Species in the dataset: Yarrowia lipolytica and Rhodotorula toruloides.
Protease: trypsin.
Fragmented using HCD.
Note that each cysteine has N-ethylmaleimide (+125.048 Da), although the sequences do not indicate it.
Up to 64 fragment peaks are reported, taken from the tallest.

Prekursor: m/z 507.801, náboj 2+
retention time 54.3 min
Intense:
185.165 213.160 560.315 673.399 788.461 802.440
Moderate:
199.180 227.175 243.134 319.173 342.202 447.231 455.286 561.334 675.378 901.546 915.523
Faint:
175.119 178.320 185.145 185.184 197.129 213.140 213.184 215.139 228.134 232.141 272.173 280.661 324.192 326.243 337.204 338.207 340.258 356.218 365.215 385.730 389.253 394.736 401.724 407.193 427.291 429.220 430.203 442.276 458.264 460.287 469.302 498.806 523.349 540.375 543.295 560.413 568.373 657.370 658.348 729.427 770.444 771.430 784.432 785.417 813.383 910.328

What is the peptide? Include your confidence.
VLELLQSGR
Confidence: firm

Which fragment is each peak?
802.44: y7
185.17: a2
673.40: y6
213.16: b2
560.32: y5
447.23: y4
342.20: b3
915.52: y8
319.17: y3
243.13: int LE
455.29: b4
458.26: y8 2+
356.22: int LEL
215.14: int LE-CO
784.43: y7-H2O
175.12: y1
568.37: b5
430.20: y4-NH3
232.14: y2
427.29: a4
469.30: int LELL
429.22: y4-H2O
338.21: int LEL-H2O
785.42: y7-NH3
401.72: y7 2+
280.66: y5 2+
540.38: a5
324.19: b3-H2O
337.20: y6 2+
Probable co-eluting peptide: ILLNTATLR [z=2] - b2 227.18, b3 340.26, y3 389.25, y4 460.29, y5 561.33, y6 675.38, y7 788.46, y8 901.55